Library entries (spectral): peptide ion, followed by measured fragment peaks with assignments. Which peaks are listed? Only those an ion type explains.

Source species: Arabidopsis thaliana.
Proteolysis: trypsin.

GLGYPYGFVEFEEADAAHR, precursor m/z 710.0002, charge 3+
Mz 869.402 Int 100 (y15(2+))
Mz 228.133 Int 47 (b3)
Mz 1174.508 Int 46 (y10)
Mz 1045.467 Int 40 (y9)
Mz 171.112 Int 34 (b2)
Mz 465.212 Int 31 (int(PYGF))
Mz 233.128 Int 31 (int(YP-CO))
Mz 454.251 Int 29 (y4)
Mz 898.400 Int 28 (y8)
Mz 1273.575 Int 28 (y11)
Mz 769.357 Int 26 (y7)
Mz 1477.665 Int 25 (y13)
Mz 318.144 Int 23 (int(GYP))
Mz 175.118 Int 22 (y1)
Mz 261.123 Int 19 (int(YP))
Mz 640.316 Int 18 (y6)
Mz 569.278 Int 18 (y5)
Mz 693.325 Int 17 (int(PYGFVE))
Mz 739.336 Int 15 (y13(2+))
Mz 564.279 Int 14 (int(PYGFV))
Mz 383.214 Int 11 (y3)
Mz 1420.638 Int 8 (y12)
Mz 312.177 Int 7 (y2)
Mz 751.348 Int 7 (y7-H2O)
Mz 368.160 Int 6 (int(YGF))
Mz 837.385 Int 6 (b8-H2O)
Confidence: secure

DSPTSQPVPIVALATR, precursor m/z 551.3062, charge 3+
Mz 840.530 Int 100 (y8)
Mz 414.198 Int 25 (int(PTSQ))
Mz 630.394 Int 21 (y6)
Mz 420.768 Int 20 (y8(2+))
Mz 531.324 Int 18 (y5)
Mz 598.248 Int 14 (b6-H2O)
Mz 616.255 Int 13 (b6)
Mz 169.133 Int 12 (int(PV-CO))
Mz 175.070 Int 11 (a2)
Mz 183.149 Int 11 (int(PI-CO))
Mz 211.143 Int 10 (int(PI))
Mz 610.318 Int 8 (int(PTSQPV))
Mz 175.119 Int 7 (y1)
Mz 460.286 Int 7 (y4)
Mz 203.066 Int 6 (b2)
Mz 347.202 Int 6 (y3)
Mz 310.214 Int 5 (int(VPI))
Mz 401.165 Int 5 (b4)
Mz 1036.656 Int 5 (y10)
Mz 276.164 Int 4 (y2)
Mz 743.479 Int 4 (y7)
Mz 199.106 Int 4 (int(PT))
Mz 713.311 Int 4 (b7)
Mz 695.294 Int 4 (b7-H2O)
Mz 325.186 Int 3 (int(QPV))
Mz 381.251 Int 3 (int(PIVA))
Mz 171.112 Int 3 (int(VA))
Mz 197.128 Int 2 (int(PV))
Mz 185.128 Int 2 (int(AL))
Confidence: secure

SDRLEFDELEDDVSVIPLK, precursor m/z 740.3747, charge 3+
Mz 357.249 Int 100 (y3)
Mz 992.430 Int 88 (b8)
Mz 863.388 Int 39 (b7)
Mz 656.433 Int 38 (y6)
Mz 601.291 Int 28 (b5)
Mz 1105.511 Int 27 (b9)
Mz 470.334 Int 19 (y4)
Mz 748.361 Int 19 (b6)
Mz 147.112 Int 19 (y1)
Mz 1464.607 Int 17 (b12)
Mz 1114.591 Int 17 (y10)
Mz 553.263 Int 12 (b9(2+))
Mz 755.500 Int 12 (y7)
Mz 496.721 Int 9 (b8(2+))
Mz 870.526 Int 9 (y8)
Confidence: secure